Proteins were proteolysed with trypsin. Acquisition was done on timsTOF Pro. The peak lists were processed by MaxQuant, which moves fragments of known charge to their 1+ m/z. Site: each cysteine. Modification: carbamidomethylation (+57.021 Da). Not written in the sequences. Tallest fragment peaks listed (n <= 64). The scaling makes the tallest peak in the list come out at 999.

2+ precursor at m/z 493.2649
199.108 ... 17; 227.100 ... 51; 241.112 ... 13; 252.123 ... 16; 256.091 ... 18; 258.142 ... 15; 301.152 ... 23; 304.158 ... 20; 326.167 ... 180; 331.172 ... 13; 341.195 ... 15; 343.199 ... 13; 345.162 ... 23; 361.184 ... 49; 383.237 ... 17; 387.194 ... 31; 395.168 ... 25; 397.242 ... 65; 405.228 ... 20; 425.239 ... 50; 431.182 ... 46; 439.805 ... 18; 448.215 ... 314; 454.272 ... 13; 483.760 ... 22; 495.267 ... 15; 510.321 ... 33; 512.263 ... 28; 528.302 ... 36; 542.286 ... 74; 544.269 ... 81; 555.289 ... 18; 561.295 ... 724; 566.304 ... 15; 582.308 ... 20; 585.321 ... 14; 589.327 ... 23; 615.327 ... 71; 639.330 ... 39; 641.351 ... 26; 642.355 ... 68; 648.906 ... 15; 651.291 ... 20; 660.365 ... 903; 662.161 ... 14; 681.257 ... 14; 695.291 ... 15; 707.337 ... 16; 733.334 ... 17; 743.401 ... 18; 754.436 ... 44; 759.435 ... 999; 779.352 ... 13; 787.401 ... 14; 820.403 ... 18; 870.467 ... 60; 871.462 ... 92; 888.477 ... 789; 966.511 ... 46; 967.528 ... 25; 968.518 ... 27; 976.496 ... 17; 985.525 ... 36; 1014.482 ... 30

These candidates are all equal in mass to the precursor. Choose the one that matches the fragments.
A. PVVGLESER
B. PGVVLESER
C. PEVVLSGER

C
Matched fragment ions of the b and y series: 2 for A, 2 for B and 10 for C.

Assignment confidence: secure
Interpreted peaks: a2 at 199.108 | b2 at 227.100 | internal-LSG at 258.142 | y2 at 304.158 | b3 at 326.167 | y3 at 361.184 | a4 at 397.242 | b4 at 425.239 | y4-NH3 at 431.182 | y4 at 448.215 | y5-NH3 at 544.269 | y5 at 561.295 | y6-H2O at 642.355 | y6 at 660.365 | y7 at 759.435 | y8-H2O at 870.467 | y8-NH3 at 871.462 | y8 at 888.477 | precursor at 985.525